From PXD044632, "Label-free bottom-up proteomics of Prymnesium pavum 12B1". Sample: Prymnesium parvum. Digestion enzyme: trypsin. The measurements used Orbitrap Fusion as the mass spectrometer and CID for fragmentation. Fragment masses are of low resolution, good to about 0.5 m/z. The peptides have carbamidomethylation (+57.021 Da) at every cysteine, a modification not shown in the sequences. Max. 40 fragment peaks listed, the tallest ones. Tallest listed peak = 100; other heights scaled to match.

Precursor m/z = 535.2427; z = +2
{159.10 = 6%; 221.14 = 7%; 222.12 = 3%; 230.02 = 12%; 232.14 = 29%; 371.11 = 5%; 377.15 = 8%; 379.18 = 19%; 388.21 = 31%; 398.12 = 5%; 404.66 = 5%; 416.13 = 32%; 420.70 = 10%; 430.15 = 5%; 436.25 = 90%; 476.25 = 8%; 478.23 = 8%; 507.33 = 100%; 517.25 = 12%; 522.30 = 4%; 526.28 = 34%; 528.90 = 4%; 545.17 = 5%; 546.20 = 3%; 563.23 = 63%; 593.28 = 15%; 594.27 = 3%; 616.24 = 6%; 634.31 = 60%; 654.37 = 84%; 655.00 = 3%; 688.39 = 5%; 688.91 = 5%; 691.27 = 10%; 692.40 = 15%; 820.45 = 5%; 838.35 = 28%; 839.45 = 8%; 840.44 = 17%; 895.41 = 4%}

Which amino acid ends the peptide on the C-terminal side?
Arginine (R)

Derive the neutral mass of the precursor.
It comes to 1068.471 Da, via (m/z − 1.00728) × 2.

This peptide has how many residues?
10 amino acid residues.

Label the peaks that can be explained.
imm W	159.10
b3	230.02
y2	232.14
y3	379.18
a4	388.21
b4-H2O	398.12
b4	416.13
y7(2+)	420.70
y4	436.25
y8(2+)	478.23
y5	507.33
prec-H2O(2+)	526.28
b5-H2O	545.17
b5	563.23
b6-H2O	616.24
b6	634.31
y6	654.37
b7	691.27
b8-H2O	820.45
b8	838.35
b8 M+1	839.45
y7	840.44
b9	895.41

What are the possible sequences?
{"GGDWFAGFGR": "99%"}

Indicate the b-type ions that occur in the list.
b3, b4, b5, b6, b7, b8 and b9.

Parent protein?
NADH dehydrogenase [ubiquinone] flavoprotein 1, mitochondrial (AB1Y20_008439, A0AB34IT19), residues 256 to 265.

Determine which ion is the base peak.
At m/z 507.33 the ion is y5, which denotes the last 5 residues (AGFGR), charge 1+.

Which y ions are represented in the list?
y2, y3, y4, y5, y6, y7 and y8.